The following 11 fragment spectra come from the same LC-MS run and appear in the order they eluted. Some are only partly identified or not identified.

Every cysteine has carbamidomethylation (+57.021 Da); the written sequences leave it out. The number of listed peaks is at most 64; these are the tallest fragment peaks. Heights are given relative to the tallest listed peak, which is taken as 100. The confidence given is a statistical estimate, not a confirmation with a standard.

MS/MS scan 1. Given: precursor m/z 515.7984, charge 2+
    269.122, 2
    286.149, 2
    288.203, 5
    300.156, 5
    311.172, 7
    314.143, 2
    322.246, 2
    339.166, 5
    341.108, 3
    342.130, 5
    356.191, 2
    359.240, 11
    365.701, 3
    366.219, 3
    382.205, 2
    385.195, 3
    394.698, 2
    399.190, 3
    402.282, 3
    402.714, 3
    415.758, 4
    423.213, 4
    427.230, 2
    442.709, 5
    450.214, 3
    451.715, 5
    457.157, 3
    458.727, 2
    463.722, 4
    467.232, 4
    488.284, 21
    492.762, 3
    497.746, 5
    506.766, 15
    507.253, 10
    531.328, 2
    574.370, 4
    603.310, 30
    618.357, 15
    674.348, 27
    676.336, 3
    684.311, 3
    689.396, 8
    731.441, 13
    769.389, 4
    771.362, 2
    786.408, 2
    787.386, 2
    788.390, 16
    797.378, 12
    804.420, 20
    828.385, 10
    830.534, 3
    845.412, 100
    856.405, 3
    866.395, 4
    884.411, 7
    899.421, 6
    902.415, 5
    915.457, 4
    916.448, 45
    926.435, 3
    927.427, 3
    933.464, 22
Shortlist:
1) EAVLSEVRK - likely
Fragment matches: 300.156 b3, 402.282 y3, 415.758 y7++, 531.328 y4, 618.357 y5, 731.441 y6
Probably co-isolated: LAGNADEAIR [z=2] - 288.203 y2, 356.191 b4, 359.240 y3, 427.230 b5, 488.284 y4, 603.310 y5, 674.348 y6, 788.390 y7, 845.412 y8, 916.448 y9

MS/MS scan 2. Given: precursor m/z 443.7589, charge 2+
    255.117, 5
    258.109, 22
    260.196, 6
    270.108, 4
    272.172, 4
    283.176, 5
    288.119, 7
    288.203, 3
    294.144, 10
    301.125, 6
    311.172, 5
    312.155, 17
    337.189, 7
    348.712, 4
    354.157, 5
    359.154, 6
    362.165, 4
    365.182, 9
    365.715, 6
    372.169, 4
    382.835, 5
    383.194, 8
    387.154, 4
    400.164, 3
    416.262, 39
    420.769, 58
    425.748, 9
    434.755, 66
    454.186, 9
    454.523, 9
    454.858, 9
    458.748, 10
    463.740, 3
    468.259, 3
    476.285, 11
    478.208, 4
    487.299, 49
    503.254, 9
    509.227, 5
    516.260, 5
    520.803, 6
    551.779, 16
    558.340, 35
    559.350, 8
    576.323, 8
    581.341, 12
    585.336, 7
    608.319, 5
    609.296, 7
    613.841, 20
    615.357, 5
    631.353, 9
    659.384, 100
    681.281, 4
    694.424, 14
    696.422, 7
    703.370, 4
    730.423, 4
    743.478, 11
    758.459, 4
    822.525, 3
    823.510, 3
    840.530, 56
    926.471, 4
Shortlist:
1) QVTAAGLAR - very likely
Stretches of unproven order: G6-R9
Fragment matches: 311.172 b3-H2O, 312.155 b3-NH3, 383.194 b4-NH3, 416.262 y4, 434.755 p-H2O++, 487.299 y5, 558.340 y6, 659.384 y7, 758.459 y8
Probably co-isolated: TGEAEPGKANLLK [z=3] - 260.196 y2, 288.119 b3, 359.154 b4, 743.478 y7, 840.530 y8

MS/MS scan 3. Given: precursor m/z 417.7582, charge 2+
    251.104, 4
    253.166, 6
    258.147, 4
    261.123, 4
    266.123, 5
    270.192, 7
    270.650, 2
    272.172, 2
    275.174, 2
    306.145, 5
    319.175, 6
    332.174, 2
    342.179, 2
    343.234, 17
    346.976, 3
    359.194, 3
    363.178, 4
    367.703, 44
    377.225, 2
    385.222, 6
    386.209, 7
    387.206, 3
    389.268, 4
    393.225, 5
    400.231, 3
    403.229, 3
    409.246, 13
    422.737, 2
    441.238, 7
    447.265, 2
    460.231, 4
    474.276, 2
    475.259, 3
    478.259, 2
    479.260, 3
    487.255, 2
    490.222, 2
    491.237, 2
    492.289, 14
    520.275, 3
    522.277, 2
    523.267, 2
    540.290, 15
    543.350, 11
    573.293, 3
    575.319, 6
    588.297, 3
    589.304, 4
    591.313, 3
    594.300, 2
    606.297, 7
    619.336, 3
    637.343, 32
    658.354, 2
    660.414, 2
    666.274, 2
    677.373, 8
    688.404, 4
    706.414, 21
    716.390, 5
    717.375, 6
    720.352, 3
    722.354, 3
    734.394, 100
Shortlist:
1) KYSLPVK - likely
Fragment matches: 343.234 y3, 409.246 p-NH3++, 474.276 b4-H2O, 475.259 b4-NH3, 543.350 y5, 688.404 b6, 706.414 y6
Probably co-isolated: IVSAFPPHQQK [z=3] - 275.174 y2, 403.229 y3, 540.290 y4, 637.343 y5, 734.394 y6

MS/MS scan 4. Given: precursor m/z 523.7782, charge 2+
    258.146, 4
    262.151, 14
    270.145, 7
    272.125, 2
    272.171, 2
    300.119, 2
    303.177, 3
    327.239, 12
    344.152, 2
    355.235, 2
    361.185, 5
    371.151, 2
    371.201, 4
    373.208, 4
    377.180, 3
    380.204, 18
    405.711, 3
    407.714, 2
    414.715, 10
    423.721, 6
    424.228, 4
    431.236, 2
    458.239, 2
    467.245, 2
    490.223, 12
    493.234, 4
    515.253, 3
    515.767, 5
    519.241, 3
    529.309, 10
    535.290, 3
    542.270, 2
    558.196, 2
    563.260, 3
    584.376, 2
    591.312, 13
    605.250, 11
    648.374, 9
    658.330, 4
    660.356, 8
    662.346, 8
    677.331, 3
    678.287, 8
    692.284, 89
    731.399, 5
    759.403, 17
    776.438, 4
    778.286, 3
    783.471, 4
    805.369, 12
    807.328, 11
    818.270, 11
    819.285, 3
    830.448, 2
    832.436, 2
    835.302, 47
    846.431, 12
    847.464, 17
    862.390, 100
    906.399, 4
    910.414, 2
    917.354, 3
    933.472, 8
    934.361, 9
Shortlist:
1) LSWMGTPVR - toss-up
Fragment matches: 414.715 y7-H2O++, 423.721 y7++, 458.239 y8-H2O++, 467.245 y8++, 515.253 p-NH3++, 529.309 y5, 660.356 y6, 846.431 y7, 933.472 y8
Probably co-isolated: ALGISDEDAR [z=2] - 355.235 b4, 361.185 y3, 692.284 y6, 805.369 y7, 862.390 y8

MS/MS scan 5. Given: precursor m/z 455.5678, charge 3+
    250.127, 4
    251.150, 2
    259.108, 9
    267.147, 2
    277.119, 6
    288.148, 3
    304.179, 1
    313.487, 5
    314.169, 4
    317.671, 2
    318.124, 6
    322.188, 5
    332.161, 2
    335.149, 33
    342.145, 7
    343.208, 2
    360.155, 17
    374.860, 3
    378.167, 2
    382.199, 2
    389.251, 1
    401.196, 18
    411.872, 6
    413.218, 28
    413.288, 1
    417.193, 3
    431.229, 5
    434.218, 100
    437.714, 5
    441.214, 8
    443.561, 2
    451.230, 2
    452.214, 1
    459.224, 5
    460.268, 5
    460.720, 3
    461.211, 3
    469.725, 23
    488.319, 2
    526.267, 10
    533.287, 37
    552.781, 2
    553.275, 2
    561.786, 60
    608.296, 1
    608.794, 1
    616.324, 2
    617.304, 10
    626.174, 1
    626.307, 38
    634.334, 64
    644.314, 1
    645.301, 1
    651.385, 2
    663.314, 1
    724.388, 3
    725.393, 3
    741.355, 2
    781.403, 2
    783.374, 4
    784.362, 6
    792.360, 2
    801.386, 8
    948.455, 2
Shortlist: unknown
Seems to contain ions of: EFTVVCR [z=2] - 277.119 b2, 335.149 y2, 378.167 b3, 434.218 y3, 533.287 y4, 634.334 y5, 781.403 y6

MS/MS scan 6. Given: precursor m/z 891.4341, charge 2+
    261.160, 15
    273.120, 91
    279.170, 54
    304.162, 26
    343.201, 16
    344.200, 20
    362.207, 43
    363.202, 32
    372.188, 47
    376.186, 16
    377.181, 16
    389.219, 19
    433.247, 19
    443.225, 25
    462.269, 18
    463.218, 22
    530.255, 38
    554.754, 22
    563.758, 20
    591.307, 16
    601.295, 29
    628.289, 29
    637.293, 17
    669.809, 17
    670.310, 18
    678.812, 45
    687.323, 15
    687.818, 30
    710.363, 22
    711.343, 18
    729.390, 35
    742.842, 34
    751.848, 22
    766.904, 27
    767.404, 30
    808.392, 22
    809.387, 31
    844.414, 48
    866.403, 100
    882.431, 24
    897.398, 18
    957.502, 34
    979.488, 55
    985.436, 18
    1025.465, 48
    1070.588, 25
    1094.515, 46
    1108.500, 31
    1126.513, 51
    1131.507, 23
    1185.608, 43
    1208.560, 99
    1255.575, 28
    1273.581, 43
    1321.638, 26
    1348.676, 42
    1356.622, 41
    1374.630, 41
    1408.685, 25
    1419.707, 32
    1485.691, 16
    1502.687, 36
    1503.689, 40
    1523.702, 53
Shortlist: no reliable match
Seems to contain ions of: IFDSLNDLGSMEVSTR [z=2] - 261.160 b2, 376.186 b3, 462.269 y4, 463.218 b4, 591.307 y5, 809.387 y7, 866.403 y8, 979.488 y9, 1094.515 y10, 1208.560 y11, 1321.638 y12, 1523.702 y14

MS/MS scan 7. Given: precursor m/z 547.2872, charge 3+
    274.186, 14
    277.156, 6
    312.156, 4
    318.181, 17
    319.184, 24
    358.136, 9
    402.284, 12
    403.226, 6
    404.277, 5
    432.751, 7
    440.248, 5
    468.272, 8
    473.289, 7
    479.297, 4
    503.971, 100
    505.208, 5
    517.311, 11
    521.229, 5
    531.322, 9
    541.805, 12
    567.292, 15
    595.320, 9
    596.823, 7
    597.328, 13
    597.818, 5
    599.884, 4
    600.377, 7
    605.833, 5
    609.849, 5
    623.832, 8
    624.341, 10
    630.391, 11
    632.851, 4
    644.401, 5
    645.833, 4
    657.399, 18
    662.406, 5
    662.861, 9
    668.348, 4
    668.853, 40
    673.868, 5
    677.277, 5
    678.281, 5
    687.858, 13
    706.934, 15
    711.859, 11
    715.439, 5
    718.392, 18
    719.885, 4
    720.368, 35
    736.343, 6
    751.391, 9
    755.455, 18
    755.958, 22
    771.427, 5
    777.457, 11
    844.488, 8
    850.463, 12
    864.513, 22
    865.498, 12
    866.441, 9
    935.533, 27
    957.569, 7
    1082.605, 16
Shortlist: unidentified

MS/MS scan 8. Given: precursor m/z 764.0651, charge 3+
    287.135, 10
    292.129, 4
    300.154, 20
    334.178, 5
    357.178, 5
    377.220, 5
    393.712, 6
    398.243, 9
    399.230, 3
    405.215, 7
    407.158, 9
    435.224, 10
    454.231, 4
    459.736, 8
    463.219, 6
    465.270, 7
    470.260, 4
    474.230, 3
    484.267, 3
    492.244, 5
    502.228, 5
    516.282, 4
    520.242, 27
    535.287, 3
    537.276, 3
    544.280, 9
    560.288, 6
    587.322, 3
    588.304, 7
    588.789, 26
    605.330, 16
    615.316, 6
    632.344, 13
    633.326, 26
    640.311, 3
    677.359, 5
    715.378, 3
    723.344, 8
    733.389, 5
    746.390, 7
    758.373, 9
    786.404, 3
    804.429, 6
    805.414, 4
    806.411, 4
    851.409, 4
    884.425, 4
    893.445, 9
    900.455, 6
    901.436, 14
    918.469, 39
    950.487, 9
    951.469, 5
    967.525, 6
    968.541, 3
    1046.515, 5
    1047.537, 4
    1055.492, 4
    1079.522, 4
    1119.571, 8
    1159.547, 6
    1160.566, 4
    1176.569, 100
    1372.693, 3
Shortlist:
1) FVRTTDSAHRHPVAPNSLER - toss-up
Fragment matches: 287.135 y2-NH3, 393.712 y7++, 399.230 y3-H2O, 560.288 y10++, 587.322 b5-H2O, 588.304 b5-NH3, 605.330 b5, 715.378 y6, 733.389 y13-H2O++, 758.373 p-NH3+++, 786.404 y7, 1119.571 y10

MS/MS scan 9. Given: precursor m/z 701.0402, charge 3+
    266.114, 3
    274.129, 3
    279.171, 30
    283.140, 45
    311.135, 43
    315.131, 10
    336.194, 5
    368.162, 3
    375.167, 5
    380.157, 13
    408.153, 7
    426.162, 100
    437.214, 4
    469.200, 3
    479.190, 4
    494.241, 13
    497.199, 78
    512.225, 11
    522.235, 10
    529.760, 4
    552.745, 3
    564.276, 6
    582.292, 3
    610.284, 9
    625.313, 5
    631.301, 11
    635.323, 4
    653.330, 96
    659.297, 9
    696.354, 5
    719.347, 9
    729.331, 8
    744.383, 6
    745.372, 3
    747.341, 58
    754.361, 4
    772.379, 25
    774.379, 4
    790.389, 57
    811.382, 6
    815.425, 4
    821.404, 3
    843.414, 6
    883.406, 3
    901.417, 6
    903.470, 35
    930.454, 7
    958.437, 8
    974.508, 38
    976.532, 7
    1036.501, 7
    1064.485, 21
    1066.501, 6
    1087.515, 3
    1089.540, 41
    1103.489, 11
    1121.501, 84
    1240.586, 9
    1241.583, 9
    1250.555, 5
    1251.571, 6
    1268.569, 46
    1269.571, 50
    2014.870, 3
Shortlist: unidentified

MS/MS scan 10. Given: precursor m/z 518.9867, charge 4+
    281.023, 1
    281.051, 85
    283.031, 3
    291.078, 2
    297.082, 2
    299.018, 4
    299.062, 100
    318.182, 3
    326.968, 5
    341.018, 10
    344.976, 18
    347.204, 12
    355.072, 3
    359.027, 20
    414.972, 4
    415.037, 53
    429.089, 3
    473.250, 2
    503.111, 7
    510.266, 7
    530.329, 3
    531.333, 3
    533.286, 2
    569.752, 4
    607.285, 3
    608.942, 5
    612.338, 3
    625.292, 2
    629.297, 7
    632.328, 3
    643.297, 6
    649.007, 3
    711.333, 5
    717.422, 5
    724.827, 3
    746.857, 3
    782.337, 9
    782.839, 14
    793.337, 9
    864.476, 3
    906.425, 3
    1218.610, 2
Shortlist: no peptide assigned

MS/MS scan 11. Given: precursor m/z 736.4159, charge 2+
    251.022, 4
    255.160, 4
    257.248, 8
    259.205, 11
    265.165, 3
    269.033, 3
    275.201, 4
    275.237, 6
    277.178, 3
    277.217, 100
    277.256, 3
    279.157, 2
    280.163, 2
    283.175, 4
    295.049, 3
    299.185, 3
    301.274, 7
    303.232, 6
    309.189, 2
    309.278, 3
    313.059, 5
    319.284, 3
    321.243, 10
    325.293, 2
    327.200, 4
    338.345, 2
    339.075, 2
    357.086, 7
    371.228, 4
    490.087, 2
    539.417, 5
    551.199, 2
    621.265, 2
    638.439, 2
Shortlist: not identified

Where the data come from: Species of origin: Myxococcus xanthus DK 1622. The sample was digested using trypsin. Instrument: Orbitrap Exploris 480 (fragmentation by HCD).